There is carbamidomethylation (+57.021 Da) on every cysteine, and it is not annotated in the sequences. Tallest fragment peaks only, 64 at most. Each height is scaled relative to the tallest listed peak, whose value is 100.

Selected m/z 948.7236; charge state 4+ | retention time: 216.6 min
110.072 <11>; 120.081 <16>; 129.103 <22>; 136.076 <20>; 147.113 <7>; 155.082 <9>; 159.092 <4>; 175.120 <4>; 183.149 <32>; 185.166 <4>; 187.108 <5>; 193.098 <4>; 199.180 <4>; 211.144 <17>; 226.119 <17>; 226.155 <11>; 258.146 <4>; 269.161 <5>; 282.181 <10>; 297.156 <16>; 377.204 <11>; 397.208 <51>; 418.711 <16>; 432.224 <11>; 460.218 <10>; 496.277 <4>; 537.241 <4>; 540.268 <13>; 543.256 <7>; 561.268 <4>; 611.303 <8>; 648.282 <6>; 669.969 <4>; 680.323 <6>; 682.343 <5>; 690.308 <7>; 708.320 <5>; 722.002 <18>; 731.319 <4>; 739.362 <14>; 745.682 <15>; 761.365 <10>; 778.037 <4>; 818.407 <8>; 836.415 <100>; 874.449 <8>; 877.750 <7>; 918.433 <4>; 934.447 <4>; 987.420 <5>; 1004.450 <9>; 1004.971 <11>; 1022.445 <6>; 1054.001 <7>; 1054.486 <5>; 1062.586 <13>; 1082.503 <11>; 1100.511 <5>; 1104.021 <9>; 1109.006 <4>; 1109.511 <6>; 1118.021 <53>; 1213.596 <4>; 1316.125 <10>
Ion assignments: 110.07 (Imm-H), 120.08 (Imm-F), 129.10 (y1-H2O), 136.08 (Imm-Y), 147.11 (y1), 155.08 (internal PG), 183.15 (internal LP-CO), 211.14 (internal LP), 226.12 (internal GAP), 226.16 (internal PK), 258.15 (y2-H2O), 282.18 (internal API), 297.16 (internal PGAA), 377.20 (y3), 397.21 (internal PIAD), 418.71 (y8++), 460.22 (internal PGAAY), 496.28 (internal PIADV), 540.27 (y4), 561.27 (internal PGAAYT), 611.30 (y5), 648.28 (internal PKDCF), 669.97 (b17+++), 680.32 (b6), 682.34 (y6), 722.00 (b19+++), 739.36 (y7), 745.68 (b20+++), 761.37 (internal PKDCFI), 778.04 (b21+++), 818.41 (y8-H2O), 836.42 (y8), 877.75 (b24+++), 918.43 (b15++), 987.42 (b8), 1004.45 (b17++), 1054.00 (b18++), 1062.59 (y10), 1082.50 (b19++), 1100.51 (b9), 1109.01 (b20-H2O++), 1109.51 (b20-NH3++), 1118.02 (b20++), 1213.60 (b10), 1316.13 (b24++)
Sequence: (pyro)-QDLPKDCFIIYQGHHGDVGAPIADVILPGAAYTEK
Estimated confidence: 0.99
PTMs: cyclisation to pyroglutamate on the N-terminus | Molecular formula: C172H259N43O52S | Theoretical neutral mass: 3790.8665 Da | Precursor error: -0.3 ppm | Matched intensity: 85% | Bonds covered: 19 of 34 | Protein match: NADH-ubiquinone oxidoreductase 75 kDa subunit, mitochondrial (NDUFS1, P28331) | Residues: 558-592 | Order not fixed by the main ion series: Q1-D6, C7-F8, Y11-H15, G16-D17, I22-D24, T33-E34

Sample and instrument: Taxonomy: Homo sapiens. Recorded for this sample: material: peripheral blood mononuclear cells; treatment: inflammatory stimulation; extract: cytoplasmic protein fraction; method: Q Exactive, shotgun LC-MS/MS. Peptides were generated by digestion with trypsin. These are HCD spectra.